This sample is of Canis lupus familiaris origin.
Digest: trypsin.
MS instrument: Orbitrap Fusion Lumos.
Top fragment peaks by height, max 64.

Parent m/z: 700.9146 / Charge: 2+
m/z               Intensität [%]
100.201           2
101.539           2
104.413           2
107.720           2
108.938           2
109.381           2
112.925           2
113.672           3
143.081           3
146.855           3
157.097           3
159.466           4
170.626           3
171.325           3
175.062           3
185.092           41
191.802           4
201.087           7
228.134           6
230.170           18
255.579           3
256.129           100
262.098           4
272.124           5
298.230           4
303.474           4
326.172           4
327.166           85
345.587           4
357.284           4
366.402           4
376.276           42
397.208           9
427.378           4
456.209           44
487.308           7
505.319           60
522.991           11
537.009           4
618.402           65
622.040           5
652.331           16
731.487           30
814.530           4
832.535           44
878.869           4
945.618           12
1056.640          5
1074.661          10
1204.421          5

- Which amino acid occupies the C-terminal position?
  Lysine [K].

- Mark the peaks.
  256.129: b3, 327.166: b4, 618.402: y3, 505.319: y2, 832.535: y5, 456.209: b5, 376.276: y1, 185.092: b2, 731.487: y4, 230.170: tag ion, 652.331: b7-H2O, 945.618: y6, 1074.661: y7, 487.308: y2-H2O, 201.087: AE internal, 228.134: a3, 272.124: AAE internal, 814.530: y5-H2O, 143.081: AA internal, 157.097: a2

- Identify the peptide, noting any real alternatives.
  (+42.01)-AAAAELTLLEK(+229.16) - 99%

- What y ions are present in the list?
  y1, y2, y3, y4, y5, y6 and y7.

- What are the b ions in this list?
  b2, b3, b4 and b5.

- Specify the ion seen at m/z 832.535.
  At m/z 832.535 the ion is y5, which denotes the last 5 residues (TLLEK), charge 1+.